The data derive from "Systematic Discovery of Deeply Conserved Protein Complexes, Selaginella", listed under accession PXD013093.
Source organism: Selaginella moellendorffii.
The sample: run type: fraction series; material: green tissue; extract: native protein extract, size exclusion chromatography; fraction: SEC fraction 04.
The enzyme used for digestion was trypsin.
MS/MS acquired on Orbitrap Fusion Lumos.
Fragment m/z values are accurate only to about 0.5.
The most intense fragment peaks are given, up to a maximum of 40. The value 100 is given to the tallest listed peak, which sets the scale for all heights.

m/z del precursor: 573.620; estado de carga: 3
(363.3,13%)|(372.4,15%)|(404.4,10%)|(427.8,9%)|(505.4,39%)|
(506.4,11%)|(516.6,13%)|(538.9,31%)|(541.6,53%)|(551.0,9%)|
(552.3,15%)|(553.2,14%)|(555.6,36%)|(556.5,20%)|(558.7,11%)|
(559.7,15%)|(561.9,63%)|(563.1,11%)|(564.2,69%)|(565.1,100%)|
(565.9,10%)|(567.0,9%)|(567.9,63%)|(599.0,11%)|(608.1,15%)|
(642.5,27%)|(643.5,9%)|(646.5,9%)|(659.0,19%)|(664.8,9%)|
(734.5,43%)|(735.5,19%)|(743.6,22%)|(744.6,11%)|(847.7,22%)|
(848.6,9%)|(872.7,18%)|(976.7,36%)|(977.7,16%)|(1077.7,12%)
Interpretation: RVEEGYLETHTQTR (high, 90%)
Calculated monoisotopic mass: 1717.8384 Da
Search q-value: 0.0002
Observed mass: 1717.838 Da
Fragment matches: y(3)+ 404.4, y(4)+ 505.4, y(5)+ 642.5, y(6)+ 743.6, y(6)++ 372.4, y(7)+ 872.7, b(6)+ 734.5, b(7)+ 847.7, b(8)+ 976.7, b(9)+ 1077.7, b(10)++ 608.1, b(10)-H2O++ 599.0, parent-H2O+++ 567.9, y(4)+ isotope 506.4, y(5)+ isotope 643.5, b(6)+ isotope 735.5, y(6)+ isotope 744.6, b(7)+ isotope 848.6, b(8)+ isotope 977.7